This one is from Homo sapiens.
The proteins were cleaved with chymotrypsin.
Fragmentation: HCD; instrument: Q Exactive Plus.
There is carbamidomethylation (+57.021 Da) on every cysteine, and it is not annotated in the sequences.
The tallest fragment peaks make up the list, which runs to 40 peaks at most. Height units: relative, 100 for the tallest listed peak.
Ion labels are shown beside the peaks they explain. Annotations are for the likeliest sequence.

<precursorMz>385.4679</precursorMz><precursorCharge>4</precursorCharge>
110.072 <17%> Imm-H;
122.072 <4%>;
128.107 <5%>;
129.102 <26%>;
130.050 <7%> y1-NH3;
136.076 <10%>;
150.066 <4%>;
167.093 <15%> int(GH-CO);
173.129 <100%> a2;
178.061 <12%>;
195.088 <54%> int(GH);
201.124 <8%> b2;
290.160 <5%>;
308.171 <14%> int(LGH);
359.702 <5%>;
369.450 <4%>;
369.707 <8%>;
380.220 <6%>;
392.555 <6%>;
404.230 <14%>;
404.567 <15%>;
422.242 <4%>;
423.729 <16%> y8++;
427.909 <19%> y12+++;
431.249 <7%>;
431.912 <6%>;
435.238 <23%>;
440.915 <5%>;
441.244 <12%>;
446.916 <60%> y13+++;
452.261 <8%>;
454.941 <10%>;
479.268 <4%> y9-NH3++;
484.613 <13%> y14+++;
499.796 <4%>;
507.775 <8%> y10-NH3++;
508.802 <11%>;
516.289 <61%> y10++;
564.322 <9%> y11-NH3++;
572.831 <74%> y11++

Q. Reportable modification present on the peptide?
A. No, there is none to report.

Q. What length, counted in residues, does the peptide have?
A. The peptide has 15 residues.

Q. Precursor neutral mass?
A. 1537.842 Da [(m/z − 1.00728) × 4].

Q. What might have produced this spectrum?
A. SLGHLGKSGSGRVRQ
Confidence in the match: 0.99

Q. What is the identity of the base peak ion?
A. The signal at m/z 173.129 is annotated a2: the first 2 residues (SL), charge 1+, minus CO.

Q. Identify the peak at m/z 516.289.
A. m/z: 516.289 | Ion: y10++ | Description: the last 10 residues (GKSGSGRVRQ), charge 2+

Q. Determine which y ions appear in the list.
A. y8, y10, y11, y12, y13 and y14.